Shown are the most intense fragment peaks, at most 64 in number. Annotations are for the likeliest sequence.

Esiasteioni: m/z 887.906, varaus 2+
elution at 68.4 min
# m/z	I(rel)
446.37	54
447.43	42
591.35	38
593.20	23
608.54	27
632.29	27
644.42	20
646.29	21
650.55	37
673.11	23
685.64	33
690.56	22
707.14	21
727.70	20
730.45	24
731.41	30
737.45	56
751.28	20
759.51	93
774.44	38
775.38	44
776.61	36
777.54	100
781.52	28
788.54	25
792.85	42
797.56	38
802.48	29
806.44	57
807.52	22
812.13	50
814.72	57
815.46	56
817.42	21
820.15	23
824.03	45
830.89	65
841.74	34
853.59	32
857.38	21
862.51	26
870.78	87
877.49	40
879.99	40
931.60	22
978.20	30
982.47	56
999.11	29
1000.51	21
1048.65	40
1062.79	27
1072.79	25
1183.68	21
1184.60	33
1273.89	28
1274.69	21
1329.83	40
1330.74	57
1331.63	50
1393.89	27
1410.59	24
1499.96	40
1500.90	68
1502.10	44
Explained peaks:
| m/z | ion |
|---|---|
| 446.37 | y(4) |
| 591.35 | b(5) |
| 650.55 | y(6) |
| 797.56 | y(7) |
| 814.72 | b(15)^2 |
| 1184.60 | y(11) |
| 1329.83 | b(12) |
| 1499.96 | b(14) |
Proposed peptides: {"KNNFSDTGNFGFGIQE": "probable"}
Theoretical neutral mass: 1773.7958 Da
Matched intensity: 14%
Bond coverage: 6 of 15
Protein: Large ribosomal subunit protein uL5 (RPL11, P62913)
Position in protein: 96-111
Organism: Homo sapiens
Precursor neutral mass: 1773.797 Da
Peptide ends: one end was not made by the enzyme

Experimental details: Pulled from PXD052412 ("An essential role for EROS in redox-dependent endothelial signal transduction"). Taxon: Homo sapiens. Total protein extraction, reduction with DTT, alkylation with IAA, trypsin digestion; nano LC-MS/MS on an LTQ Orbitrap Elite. Conditions of this sample: strain: HUVEC; material: cells. Protease used: trypsin. Fragment spectra were generated by CID and measured on LTQ Orbitrap Elite. Expect fragment mass errors of up to 0.5 m/z.